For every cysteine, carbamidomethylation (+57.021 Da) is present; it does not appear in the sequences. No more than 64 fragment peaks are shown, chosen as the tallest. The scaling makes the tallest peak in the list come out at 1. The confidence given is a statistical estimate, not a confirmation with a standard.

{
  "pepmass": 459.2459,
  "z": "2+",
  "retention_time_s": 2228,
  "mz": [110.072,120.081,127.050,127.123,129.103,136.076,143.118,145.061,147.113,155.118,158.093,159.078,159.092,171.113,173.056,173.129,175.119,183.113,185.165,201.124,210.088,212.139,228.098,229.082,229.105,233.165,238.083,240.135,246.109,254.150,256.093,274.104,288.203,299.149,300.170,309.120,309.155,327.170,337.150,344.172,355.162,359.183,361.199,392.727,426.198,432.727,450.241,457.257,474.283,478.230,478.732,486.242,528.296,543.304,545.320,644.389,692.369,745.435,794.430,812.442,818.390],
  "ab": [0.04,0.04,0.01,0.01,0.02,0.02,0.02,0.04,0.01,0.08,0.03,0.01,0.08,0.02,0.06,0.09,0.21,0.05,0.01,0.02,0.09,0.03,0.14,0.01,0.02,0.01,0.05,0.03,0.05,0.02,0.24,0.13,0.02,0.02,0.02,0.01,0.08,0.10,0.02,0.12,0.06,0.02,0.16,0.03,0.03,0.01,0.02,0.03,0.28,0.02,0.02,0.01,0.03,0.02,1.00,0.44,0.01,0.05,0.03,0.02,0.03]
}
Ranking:
1) DGTVALWR - 99%
PTMs: none | Molecular formula: C41H64N12O12 | Calculated mass: 916.4767 Da | Backbone bonds with an ion: 6 of 7 | Observed mass: 916.477 Da | Stretches of unproven order: D1-G2
Fragment ions: 175.119 -> y(1) | 361.199 -> y(2) | 474.283 -> y(3) | 545.320 -> y(4) | 644.389 -> y(5) | 745.435 -> y(6) | 173.056 -> b(2) | 274.104 -> b(3) | 158.093 -> y(1)-NH3 | 344.172 -> y(2)-NH3 | 457.257 -> y(3)-NH3 | 528.296 -> y(4)-NH3 | 392.727 -> y(7)-H2O^2 | 256.093 -> b(3)-H2O | 355.162 -> b(4)-H2O | 426.198 -> b(5)-H2O | 145.061 -> a(2) | 246.109 -> a(3) | 450.241 -> precursor-H2O^2 | 143.118 -> internal-VA-CO | 159.078 -> internal-GT | 171.113 -> internal-VA | 173.129 -> internal-TV-CO | 183.113 -> internal-TV-H2O | 201.124 -> internal-TV | 300.170 -> internal-LW | 159.092 -> imm. W

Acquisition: organism=Homo sapiens. Proteins were digested with trypsin. Fragmentation type: HCD.